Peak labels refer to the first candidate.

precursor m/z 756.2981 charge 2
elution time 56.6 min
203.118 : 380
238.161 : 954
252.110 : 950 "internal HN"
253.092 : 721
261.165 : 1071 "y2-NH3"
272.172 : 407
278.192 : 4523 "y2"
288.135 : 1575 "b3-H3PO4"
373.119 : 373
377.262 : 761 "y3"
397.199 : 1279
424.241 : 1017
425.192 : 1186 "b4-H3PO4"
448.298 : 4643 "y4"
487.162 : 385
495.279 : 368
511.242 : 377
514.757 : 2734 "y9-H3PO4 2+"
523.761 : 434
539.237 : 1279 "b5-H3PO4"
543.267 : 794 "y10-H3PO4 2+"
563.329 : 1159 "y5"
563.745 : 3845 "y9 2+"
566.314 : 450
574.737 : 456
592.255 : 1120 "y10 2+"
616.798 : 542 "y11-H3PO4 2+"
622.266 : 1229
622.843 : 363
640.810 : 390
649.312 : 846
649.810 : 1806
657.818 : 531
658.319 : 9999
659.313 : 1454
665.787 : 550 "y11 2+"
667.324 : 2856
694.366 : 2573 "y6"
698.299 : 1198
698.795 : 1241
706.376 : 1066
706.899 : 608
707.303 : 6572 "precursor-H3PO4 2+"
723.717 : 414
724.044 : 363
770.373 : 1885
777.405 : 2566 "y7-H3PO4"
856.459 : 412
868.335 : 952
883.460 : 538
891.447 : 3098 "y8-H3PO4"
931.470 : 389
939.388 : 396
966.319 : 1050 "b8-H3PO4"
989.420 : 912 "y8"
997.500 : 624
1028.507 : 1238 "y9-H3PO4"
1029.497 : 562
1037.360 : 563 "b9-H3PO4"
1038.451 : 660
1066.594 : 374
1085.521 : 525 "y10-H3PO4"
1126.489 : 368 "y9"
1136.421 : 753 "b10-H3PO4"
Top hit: T(ph)FGHNT(ph)MDAVPR(+6)
Confidence: 99%
Modified residues: phosphorylation on T1, phosphorylation on T6 and a heavy SILAC label on R12 | Chemical formula: C51[13C]6H90N18O24P2S | Share of listed intensity explained: 55% | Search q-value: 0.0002 | Protein's organism: Homo sapiens | Measured neutral mass: 1510.582 Da

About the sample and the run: The sample was prepared from Homo sapiens. The protease here was trypsin. Run on Q Exactive HF-X, fragmented with HCD.